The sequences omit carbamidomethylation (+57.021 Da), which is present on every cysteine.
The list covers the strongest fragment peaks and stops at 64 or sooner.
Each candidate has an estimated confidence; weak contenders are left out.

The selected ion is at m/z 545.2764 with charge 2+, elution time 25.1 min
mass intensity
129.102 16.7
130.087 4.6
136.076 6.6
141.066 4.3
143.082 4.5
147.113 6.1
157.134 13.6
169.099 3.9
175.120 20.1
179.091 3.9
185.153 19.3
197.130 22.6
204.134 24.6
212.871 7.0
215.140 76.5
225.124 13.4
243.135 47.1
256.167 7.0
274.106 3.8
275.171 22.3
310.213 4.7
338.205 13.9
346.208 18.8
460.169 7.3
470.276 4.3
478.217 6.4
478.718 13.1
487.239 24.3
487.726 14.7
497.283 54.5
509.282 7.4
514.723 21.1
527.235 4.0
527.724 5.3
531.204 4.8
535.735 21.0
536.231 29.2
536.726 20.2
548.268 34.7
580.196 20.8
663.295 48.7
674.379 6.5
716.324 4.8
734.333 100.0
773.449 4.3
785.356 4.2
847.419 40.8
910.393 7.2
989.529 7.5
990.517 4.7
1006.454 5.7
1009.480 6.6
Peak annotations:
734.333 → y8
215.140 → a2
663.295 → y7
243.135 → b2
847.419 → y9
548.268 → y6
204.134 → y2
275.171 → y3
346.208 → y4
129.102 → y1-H2O
338.205 → b3-H2O
225.124 → b2-H2O
147.113 → y1
716.324 → y8-H2O
130.087 → y1-NH3
143.082 → internal AA
Best match: ELIADSDAAGK
Probability: 99%
Next best: nothing close
Mods: none | Calculated monoisotopic mass: 1088.5350 Da | Error: +3.0 ppm | Share of listed intensity explained: 53% | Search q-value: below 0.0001 | Protein match: Pseudouridine synthase (BruAb1_1639, Q57BM5) | Residues: 3-13 | Stretches of unproven order: E1-L2, S6-D7

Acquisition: The sample is from Brucella abortus. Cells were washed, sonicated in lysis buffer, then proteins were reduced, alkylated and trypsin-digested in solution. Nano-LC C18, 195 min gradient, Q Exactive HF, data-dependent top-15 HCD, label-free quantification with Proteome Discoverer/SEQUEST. Experimental condition: strain: 104-M; material: cells. enzyme=trypsin.